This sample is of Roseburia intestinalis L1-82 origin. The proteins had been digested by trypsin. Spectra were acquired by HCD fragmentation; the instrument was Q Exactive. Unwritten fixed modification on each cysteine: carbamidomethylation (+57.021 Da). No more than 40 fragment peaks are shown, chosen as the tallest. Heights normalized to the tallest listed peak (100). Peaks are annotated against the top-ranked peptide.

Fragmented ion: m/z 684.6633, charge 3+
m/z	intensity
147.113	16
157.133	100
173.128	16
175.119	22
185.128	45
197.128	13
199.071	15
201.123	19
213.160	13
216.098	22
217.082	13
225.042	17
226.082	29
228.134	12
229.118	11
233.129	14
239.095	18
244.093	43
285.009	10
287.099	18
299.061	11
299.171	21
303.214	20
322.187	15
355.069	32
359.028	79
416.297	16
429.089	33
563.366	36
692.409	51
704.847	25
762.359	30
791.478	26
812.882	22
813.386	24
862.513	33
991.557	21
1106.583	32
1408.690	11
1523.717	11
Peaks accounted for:
mz,ion
147.113,y1 +K
303.214,y2 +R
416.297,y3 +L
563.366,y4 +F
692.409,y5 +E
791.478,y6 +V
862.513,y7 +A
991.557,y8 +E
1106.583,y9 +D
1408.690,y12 +GNM
704.847,y12^2
1523.717,y13 +N(+0.98)
762.359,y13^2
812.882,y14^2 +T
185.128,b2 +AL
299.171,b3 +N
157.133,a2
199.071,internal TN(+0.98)-H2O
201.123,internal VE-CO
216.098,internal NE-CO
217.082,internal TN(+0.98)
226.082,internal NE-H2O
228.134,internal LN
229.118,internal VE
244.093,internal NE
287.099,internal N(+0.98)GN
813.386,y14^2 iso1
Best match: ALNETN(+0.98)GNMDEAVEFLRK - confident
Monoisotopic mass: 2050.9630 Da | Error: +2.5 ppm | Cleavages seen: 14 of 17 | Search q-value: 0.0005 | Measured neutral mass: 2050.968 Da | Residues whose order the peaks leave open: A1-L2, G7-M9